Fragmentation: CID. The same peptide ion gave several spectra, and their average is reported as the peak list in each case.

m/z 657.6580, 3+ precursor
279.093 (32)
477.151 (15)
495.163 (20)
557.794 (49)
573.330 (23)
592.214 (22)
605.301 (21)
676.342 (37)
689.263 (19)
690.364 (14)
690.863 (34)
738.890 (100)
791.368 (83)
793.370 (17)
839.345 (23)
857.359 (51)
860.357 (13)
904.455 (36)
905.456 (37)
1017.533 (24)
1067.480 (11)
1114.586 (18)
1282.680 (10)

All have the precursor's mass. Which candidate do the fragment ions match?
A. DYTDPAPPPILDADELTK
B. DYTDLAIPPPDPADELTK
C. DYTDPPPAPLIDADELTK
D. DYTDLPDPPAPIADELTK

C
Matched fragment ions of the b and y series: 14 for A, 5 for B, 16 for C and 5 for D.

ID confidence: secure, 99%
Matched peaks: 605.30 is y5, 676.34 is y6, 791.37 is y7, 904.46 is y8, 1017.53 is y9, 1114.59 is y10, 557.79 is y10^2+, 1282.68 is y12, 690.36 is y13^2+, 738.89 is y14^2+, 279.09 is b2, 495.16 is b4, 592.21 is b5, 689.26 is b6, 857.36 is b8, 1067.48 is b10, 477.15 is b4-H2O, 839.35 is b8-H2O, 573.33 is int(PPPAPL), 905.46 is y8 13C